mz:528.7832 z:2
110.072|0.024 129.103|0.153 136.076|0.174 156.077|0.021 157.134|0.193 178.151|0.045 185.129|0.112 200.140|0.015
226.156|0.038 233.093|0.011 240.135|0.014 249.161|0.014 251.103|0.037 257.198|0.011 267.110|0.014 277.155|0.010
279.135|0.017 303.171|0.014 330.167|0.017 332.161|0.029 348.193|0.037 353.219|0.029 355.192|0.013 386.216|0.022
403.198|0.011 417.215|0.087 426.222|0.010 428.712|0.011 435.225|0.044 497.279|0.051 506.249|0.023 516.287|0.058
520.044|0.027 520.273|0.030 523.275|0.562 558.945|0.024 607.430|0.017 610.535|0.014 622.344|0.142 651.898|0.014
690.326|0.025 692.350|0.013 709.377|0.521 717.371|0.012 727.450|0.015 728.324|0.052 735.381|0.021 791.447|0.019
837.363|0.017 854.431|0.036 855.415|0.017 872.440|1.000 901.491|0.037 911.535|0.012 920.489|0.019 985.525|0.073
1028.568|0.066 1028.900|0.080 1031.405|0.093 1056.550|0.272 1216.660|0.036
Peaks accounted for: y7 = 872.44; y4 = 523.28; y6 = 709.38; a2 = 157.13; imm Y = 136.08; y5 = 622.34; b2 = 185.13; b4-H2O = 417.22; y8 = 985.53; b5-H2O = 516.29; b4 = 435.23; internal-YS = 251.10; b3 = 348.19; b8 = 901.49; y7-H2O = 854.43; parent-NH3++ = 520.27; imm H = 110.07; y4-NH3 = 506.25; y1 = 156.08; y7-NH3 = 855.42; internal-LY-CO = 249.16; y6++ = 355.19; y6-NH3 = 692.35; internal-YS-H2O = 233.09; y3 = 426.22; internal-LY = 277.16
Best hit: ALYSVPRNH
Probability: 99%
Modified residues: none
Molecular formula: C47H73N15O13
Explained intensity: 71%
Bonds covered: 7 of 8
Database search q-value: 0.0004
Order not fixed by the main ion series: R7-N8

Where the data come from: Sample from Homo sapiens. Recorded for this sample: strain: ECN90 beta-cell line; material: pancreatic beta cells; treatment: interferon-alpha; fraction: even HPLC fractions pool. These are peptides measured without any protease digest. Instrument of acquisition: Q Exactive HF.